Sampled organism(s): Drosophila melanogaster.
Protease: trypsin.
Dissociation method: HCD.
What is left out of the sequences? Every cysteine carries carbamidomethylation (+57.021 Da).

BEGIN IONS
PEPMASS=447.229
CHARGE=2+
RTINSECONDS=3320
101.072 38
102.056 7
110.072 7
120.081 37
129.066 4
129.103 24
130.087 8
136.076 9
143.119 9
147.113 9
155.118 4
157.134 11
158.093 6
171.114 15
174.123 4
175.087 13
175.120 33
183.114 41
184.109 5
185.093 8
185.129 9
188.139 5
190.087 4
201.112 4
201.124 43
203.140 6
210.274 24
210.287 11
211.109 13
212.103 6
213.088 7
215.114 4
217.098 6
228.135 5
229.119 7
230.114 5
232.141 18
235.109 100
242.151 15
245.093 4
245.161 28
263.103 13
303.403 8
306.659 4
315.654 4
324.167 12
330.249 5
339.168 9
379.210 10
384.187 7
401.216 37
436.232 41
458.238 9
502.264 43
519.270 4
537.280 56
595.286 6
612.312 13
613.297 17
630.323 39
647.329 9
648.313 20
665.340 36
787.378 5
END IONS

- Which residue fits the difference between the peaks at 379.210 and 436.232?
  Gap: 57.022 | Match: glycine (G) | Residue mass: 57.021

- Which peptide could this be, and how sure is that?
  1) EVQTGFGR, 0.99

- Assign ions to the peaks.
  y1 175.12 | y2 232.14 | y3 379.21 | y4 436.23 | y5 537.28 | y6 665.34 | b2 229.12 | y1-NH3 158.09 | y2-NH3 215.11 | y5-H2O 519.27 | y6-H2O 647.33 | y6-NH3 648.31 | y6-H2O(2+) 324.17 | b2-H2O 211.11 | b3-H2O 339.17 | a1 102.06 | a2 201.12 | Imm-Q 101.07 | Imm-F 120.08

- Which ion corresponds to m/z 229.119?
  m/z 229.119 is b2: the first 2 residues (EV), charge 1+.